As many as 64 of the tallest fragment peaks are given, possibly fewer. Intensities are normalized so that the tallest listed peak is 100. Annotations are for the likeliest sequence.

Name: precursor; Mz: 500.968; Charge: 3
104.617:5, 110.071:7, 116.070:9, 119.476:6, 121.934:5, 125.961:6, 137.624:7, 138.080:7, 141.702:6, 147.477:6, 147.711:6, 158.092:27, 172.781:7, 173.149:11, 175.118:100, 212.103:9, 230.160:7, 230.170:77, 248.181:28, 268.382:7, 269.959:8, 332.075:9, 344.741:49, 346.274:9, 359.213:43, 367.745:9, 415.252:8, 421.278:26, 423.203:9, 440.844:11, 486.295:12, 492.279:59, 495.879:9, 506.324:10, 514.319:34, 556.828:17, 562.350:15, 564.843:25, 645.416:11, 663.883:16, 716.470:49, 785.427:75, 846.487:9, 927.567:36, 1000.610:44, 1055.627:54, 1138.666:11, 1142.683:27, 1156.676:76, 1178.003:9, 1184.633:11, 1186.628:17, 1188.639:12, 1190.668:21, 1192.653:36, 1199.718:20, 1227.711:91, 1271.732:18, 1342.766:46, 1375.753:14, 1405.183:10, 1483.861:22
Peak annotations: 175.118 y1, 785.427 y7, 1142.683 y8, 359.213 b1, 716.470 b2, 927.567 b4, 1055.627 b5, 1156.676 b6, 1227.711 b7, 158.092 y1-NH3, 1138.666 b6-H2O, 1199.718 a7, 212.103 int(PN), 230.170 whole tag
Rank 1: (tmt)-EK(tmt)PNQTAVR (99%)
Matched intensity: 48%; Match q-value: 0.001; Measured neutral mass: 1499.882 Da; Residues the ladder does not order: P3-N4

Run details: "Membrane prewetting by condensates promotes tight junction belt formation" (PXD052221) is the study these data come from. Sampled organism(s): Canis lupus familiaris. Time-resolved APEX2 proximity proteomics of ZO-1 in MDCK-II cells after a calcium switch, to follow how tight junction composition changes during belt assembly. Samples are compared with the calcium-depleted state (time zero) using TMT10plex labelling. Sample details: strain: MDCK-II. Digestion protease: trypsin. Data acquired on Orbitrap Fusion Lumos.